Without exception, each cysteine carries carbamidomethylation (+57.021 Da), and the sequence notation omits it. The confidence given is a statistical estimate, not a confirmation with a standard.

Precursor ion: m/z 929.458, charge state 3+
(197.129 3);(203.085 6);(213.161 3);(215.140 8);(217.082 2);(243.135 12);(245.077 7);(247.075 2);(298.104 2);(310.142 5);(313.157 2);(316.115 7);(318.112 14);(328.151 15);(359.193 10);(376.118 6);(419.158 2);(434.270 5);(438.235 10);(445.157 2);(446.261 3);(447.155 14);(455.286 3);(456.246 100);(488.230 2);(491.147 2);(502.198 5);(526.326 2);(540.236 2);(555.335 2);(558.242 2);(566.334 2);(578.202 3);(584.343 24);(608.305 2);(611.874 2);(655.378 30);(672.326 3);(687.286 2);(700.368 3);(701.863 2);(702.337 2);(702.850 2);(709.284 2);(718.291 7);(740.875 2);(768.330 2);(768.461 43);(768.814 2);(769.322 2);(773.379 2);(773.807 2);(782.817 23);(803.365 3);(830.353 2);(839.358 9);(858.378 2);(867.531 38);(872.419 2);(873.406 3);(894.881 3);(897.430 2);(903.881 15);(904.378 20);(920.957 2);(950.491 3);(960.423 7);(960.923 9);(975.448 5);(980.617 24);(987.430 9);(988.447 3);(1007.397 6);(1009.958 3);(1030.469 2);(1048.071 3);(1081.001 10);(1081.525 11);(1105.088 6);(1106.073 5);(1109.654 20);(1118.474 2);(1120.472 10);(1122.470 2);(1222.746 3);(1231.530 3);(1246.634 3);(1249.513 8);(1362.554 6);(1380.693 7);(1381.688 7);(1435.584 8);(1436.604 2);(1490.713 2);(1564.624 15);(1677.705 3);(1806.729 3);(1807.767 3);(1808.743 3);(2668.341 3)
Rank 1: AMDEMN[Deamidated]GKEIEGEEIEIVLAKPPDK, probability 99%
Mods: deamidation on N6; Elemental formula: C119H196N28O44S2; Monoisotopic mass: 2785.3402 Da; Intensity explained: 77%; Bonds covered: 17 of 24; Species: Homo sapiens; Measured neutral mass: 2785.352 Da
Fragment ions: [(359.193, "y3"), (456.246, "y4"), (584.343, "y5"), (655.378, "y6"), (768.461, "y7"), (867.531, "y8"), (434.270, "y8(2+)"), (980.617, "y9"), (1109.654, "y10"), (555.335, "y10(2+)"), (1222.746, "y11"), (611.874, "y11(2+)"), (1105.088, "y20(2+)"), (203.085, "b2"), (318.112, "b3"), (447.155, "b4"), (578.202, "b5"), (1007.397, "b9"), (1120.472, "b10"), (1249.513, "b11"), (1435.584, "b13"), (718.291, "b13(2+)"), (1564.624, "b14"), (782.817, "b14(2+)"), (1677.705, "b15"), (839.358, "b15(2+)"), (1806.729, "b16"), (903.881, "b16(2+)"), (960.423, "b17(2+)"), (1009.958, "b18(2+)"), (438.235, "y4-H2O"), (566.334, "y5-H2O"), (709.284, "b13-H2O(2+)"), (773.807, "b14-H2O(2+)"), (830.353, "b15-H2O(2+)"), (894.881, "b16-H2O(2+)"), (419.158, "a4"), (213.161, "int(IV)"), (215.140, "int(EI-CO)"), (217.082, "int(DE-CO)"), (243.135, "int(EI)"), (245.077, "int(DE)"), (247.075, "int(MD)"), (298.104, "int(EGE-H2O)"), (310.142, "int(PPD)"), (316.115, "int(EGE)"), (376.118, "int(MDE)"), (445.157, "int(EGEE)"), (455.286, "int(IEIV)"), (491.147, "int(DEMN[Deamidated])"), (904.378, "b16(2+) M+1"), (960.923, "b17(2+) M+1")]

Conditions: Sample organism: Homo sapiens. Recorded for this sample: treatment: SP1 motif DNA; method: label-free; digestion: trypsin and LysC. The sample was digested using trypsin. These are HCD spectra.